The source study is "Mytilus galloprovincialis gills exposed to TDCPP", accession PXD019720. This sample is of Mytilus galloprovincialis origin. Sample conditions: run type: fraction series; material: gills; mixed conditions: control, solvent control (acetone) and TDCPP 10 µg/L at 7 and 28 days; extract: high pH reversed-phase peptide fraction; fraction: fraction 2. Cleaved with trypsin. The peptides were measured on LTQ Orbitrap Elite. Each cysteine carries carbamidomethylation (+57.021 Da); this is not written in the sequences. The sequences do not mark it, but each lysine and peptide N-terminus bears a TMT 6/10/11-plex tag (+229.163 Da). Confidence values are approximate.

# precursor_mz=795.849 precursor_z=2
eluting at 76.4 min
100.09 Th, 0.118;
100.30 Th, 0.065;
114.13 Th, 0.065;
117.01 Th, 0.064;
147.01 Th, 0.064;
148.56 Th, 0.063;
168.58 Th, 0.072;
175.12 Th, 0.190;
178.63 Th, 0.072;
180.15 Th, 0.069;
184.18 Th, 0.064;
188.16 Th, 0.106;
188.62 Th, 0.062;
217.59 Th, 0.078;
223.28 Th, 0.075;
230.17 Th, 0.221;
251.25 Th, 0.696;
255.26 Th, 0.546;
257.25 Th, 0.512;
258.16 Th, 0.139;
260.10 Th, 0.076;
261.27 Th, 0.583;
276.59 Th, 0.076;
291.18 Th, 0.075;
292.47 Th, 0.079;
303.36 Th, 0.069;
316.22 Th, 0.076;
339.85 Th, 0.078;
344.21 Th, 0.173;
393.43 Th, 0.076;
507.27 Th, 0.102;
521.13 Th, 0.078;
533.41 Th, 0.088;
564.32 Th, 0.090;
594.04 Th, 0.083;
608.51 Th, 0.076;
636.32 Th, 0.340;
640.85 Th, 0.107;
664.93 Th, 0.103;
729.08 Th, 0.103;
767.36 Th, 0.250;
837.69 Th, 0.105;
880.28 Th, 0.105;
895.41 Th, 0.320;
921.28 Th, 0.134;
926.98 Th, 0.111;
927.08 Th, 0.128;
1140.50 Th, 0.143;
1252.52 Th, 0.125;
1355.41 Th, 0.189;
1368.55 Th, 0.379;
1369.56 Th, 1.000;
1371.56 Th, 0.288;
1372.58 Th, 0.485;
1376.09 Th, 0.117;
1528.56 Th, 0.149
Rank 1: NYEMQMNEM[Oxidation]R
Match probability: 0.95
Next best: none in contention
Elemental formula: C61[13C]4H104N17[15N]O22S3 | Monoisotopic mass: 1589.6839 Da | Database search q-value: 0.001 | Source protein: Uncharacterized protein (MGAL_10B077567, A0A8B6HIW0) | Protein's organism: Mytilus galloprovincialis | Order taken from the database: M6-N7, E8-M9
Fragment assignments: 175.12: y1; 230.17: cleaved tag; 258.16: y2-CH4SO; 316.22: a1; 344.21: b1; 507.27: b2; 636.32: b3; 767.36: b4; 895.41: b5; 1140.50: b7; 1252.52: b8-NH3